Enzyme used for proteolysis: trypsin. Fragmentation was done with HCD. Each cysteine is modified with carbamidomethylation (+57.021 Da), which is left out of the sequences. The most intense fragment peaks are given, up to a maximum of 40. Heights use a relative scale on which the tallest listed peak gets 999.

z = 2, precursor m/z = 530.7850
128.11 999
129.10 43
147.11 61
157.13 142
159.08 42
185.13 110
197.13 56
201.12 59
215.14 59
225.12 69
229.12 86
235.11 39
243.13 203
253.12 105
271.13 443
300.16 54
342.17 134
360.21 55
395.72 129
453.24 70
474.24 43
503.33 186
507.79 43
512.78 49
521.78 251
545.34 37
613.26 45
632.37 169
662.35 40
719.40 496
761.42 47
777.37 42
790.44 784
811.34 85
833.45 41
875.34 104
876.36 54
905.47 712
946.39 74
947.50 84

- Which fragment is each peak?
  147.11 -> y1 | 503.33 -> y4 | 632.37 -> y5 | 719.40 -> y6 | 360.21 -> y6++ | 790.44 -> y7 | 395.72 -> y7++ | 905.47 -> y8 | 453.24 -> y8++ | 271.13 -> b2 | 342.17 -> b3 | 129.10 -> y1-H2O | 253.12 -> b2-H2O | 128.11 -> a1 | 243.13 -> a2 | 521.78 -> prec-H2O++ | 159.08 -> internal AS | 201.12 -> internal SL

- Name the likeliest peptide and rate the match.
  (ac)-LDASESLRK, probability 0.99

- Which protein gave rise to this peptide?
  Clathrin heavy chain 1 (CLTC, Q00610), residues 1613 to 1621.

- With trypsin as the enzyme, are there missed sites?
  1; cleavage was missed after R8.

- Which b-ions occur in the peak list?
  b2 and b3.